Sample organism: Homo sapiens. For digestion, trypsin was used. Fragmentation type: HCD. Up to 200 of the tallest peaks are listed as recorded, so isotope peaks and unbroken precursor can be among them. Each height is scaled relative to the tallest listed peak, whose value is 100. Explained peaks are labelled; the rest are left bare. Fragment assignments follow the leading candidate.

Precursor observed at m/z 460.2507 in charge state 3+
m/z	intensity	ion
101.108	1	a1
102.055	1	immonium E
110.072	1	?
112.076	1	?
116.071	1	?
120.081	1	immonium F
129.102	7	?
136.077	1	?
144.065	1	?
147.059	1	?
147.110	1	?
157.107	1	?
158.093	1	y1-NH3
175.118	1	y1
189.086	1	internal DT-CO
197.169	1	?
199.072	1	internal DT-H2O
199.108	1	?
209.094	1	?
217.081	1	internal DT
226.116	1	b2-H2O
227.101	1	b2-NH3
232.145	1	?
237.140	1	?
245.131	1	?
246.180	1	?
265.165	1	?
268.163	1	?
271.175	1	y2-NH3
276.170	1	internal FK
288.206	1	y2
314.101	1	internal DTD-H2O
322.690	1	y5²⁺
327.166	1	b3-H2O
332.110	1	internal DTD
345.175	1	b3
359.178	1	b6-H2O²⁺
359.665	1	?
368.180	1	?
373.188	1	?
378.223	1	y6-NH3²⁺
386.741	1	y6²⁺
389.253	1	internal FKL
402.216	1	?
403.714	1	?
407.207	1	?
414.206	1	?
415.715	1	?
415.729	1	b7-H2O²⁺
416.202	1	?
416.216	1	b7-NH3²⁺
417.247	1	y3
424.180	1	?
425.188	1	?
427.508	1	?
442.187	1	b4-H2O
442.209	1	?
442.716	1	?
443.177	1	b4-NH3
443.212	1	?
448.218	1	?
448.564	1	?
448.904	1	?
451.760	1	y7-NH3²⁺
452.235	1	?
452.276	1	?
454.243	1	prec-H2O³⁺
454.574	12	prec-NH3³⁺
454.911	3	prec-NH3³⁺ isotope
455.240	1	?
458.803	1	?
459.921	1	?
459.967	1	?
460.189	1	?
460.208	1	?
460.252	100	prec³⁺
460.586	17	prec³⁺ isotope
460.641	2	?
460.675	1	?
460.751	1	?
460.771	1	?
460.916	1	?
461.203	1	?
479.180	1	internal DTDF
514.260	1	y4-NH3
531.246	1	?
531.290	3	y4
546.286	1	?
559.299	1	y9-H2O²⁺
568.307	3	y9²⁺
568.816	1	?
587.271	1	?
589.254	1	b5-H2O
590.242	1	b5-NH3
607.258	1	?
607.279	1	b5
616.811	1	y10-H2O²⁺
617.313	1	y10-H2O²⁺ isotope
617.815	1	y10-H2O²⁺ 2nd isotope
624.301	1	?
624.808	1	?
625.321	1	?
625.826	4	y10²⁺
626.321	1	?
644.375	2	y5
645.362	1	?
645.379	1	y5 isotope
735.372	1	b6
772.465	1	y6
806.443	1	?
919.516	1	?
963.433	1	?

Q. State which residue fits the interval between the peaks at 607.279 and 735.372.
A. Measured gap 128.093 versus residue mass 128.095: a match to lysine (K).

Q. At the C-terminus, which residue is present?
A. Arginine (R)

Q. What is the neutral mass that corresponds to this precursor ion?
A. Mass (neutral) 1377.730 Da, computed as (m/z − 1.00728) × 3.

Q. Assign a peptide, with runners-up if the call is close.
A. KDTDFKLNELR (0.99)

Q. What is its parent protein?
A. Serotransferrin (TF, Q29443, Bos taurus), residues 121 to 131.

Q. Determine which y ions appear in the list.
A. y1, y2, y3, y4, y5, y6, y9 and y10.

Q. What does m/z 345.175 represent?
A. m/z 345.175 represents b3, namely the first 3 residues (KDT), charge 1+.